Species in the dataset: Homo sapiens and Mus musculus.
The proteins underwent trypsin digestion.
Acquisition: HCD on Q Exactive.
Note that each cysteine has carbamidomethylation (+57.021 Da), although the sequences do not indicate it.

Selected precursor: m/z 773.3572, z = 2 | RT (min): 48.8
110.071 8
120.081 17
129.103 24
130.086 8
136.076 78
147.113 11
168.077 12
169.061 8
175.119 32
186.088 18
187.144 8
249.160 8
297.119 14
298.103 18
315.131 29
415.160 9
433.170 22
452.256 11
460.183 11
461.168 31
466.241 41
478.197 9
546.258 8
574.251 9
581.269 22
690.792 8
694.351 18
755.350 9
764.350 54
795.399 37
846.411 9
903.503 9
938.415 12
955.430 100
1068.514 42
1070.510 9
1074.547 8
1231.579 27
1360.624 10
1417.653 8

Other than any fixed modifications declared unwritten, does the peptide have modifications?
None.

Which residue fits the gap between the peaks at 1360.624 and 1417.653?
The spacing comes out at 57.029. That corresponds to glycine (G), residue mass 57.021.

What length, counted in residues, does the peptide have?
12 residues long.

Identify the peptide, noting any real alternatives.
{"QGEYICTLDYQR": "near certain, 99%"}

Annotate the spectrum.
* 175.119 = y1
* 466.241 = y3
* 581.269 = y4
* 694.351 = y5
* 795.399 = y6
* 955.430 = y7
* 1068.514 = y8
* 1231.579 = y9
* 1360.624 = y10
* 1417.653 = y11
* 186.088 = b2
* 315.131 = b3
* 478.197 = b4
* 938.415 = y7-NH3
* 168.077 = b2-H2O
* 169.061 = b2-NH3
* 297.119 = b3-H2O
* 298.103 = b3-NH3
* 460.183 = b4-H2O
* 461.168 = b4-NH3
* 574.251 = b5-NH3
* 764.350 = precursor-H2O 2+
* 136.076 = immonium Y

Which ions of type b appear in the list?
b2, b3 and b4.

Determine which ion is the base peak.
The peak at m/z 955.430 belongs to y7, i.e. the last 7 residues (CTLDYQR), charge 1+.

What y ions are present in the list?
y1, y3, y4, y5, y6, y7, y8, y9, y10 and y11.

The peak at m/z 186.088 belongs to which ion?
m/z 186.088 is due to b2, that is, the first 2 residues (QG), charge 1+.